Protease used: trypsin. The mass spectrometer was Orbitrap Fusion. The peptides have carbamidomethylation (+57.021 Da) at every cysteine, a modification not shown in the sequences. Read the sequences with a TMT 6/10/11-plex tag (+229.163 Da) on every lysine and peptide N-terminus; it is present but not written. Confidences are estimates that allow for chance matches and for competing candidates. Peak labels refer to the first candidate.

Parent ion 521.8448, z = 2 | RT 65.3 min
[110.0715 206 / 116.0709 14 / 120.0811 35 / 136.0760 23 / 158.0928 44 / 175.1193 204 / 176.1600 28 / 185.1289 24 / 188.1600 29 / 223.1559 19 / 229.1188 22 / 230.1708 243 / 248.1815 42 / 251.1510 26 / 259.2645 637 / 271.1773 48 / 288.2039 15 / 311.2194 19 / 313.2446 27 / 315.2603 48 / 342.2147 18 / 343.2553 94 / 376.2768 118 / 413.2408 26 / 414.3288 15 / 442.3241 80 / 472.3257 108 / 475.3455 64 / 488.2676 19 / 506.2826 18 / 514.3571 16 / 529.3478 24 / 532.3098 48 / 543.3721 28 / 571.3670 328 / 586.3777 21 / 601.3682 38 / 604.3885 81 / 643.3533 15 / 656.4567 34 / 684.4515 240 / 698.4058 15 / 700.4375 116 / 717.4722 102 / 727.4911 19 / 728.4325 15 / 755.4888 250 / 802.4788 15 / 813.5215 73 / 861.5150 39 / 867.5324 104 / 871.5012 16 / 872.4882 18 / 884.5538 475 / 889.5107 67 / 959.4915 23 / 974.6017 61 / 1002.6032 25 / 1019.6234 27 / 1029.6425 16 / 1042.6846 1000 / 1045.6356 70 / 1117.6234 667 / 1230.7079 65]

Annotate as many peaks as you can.
- 1042.6846: precursor
- 571.3670: b3
- 755.4888: b5
- 230.1708: tag ion
- 684.4515: b4
- 175.1193: y1
- 700.4375: y6
- 472.3257: y4
- 343.2553: b1
- 442.3241: b2
- 315.2603: a1
- 271.1773: y2-NH3
- 158.0928: y1-NH3
- 601.3682: y5
- 656.4567: a4
- 543.3721: a3
- 413.2408: VEIA internal
- 727.4911: a5
- 342.2147: y3-NH3
- 288.2039: y2
- 414.3288: a2

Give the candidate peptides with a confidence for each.
1) LVEIALR, confident

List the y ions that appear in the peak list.
y1, y2, y4, y5 and y6.

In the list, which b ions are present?
b1, b2, b3, b4 and b5.

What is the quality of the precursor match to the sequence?
Calculated m/z: 521.8447; error: +0.1 ppm.

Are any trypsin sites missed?
Missed cleavages: none.